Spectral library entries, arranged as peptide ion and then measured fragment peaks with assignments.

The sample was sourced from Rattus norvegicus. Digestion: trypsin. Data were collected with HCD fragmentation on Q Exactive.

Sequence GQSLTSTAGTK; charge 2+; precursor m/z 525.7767
141.066,10
147.112,5 y1
152.034,18
158.092,5 a2
169.061,41 b2-NH3
173.128,13 SL-CO internal
175.087,2
175.119,27
179.867,2
180.756,2
186.087,51 b2
187.144,3 LT-CO internal
201.123,3 SL internal
205.656,2
215.138,3 LT internal
223.155,3
234.122,11
238.081,12
248.159,5 y2
255.107,23 b3-H2O
256.091,5 b3-NH3
273.119,17 b3
296.418,2
302.171,3 SLT internal
305.182,18 y3
323.170,12
337.190,17
341.182,4
368.192,3 b4-H2O
376.216,17 y4
388.231,6
424.230,10 y9-H2O++
452.210,3
462.242,21
477.264,17 y5
479.258,3
488.262,4 y10-H2O++
499.252,4
500.254,4
503.779,10
508.245,14
511.260,27
511.594,17
516.748,20
520.603,3
564.296,37 y6
647.332,10 y7-H2O
665.345,81 y7
743.857,4
771.374,13
776.327,4
778.433,37 y8
847.439,20 y9-H2O
865.460,100 y9
876.407,4
928.422,6
Est. probability: 0.99

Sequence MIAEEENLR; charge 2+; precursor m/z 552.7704
143.117,6
147.112,10
155.081,2
159.077,2
169.133,2
171.112,2
171.150,2
172.115,27
173.092,3 AE-CO internal
175.089,2
175.119,16 y1
185.128,3 IA internal
185.165,2
187.144,47
199.180,2
201.087,3 AE internal
203.084,3
212.102,2
215.102,4
215.138,4
217.136,85 a2
240.134,2
241.081,2
244.165,4
245.131,15 b2
258.145,3
288.201,2 y2
297.153,2
316.168,2 b3
344.144,4
402.247,2 y3
429.244,4
451.226,8
477.270,4
496.243,2
502.246,2
503.255,2
506.268,2
515.200,13
521.202,4
531.285,10 y4
573.335,2
659.342,9
660.338,33 y5
662.351,2
687.338,9
758.427,3
759.415,9
761.306,14
765.141,2
772.389,2
789.371,21 y6
802.371,7
843.387,3 y7-NH3
851.307,3
860.409,100 y7
862.402,10
872.370,2
888.451,2
889.396,34
973.490,11 y8
1003.491,7
1006.501,2
1109.132,3
Est. probability: 0.99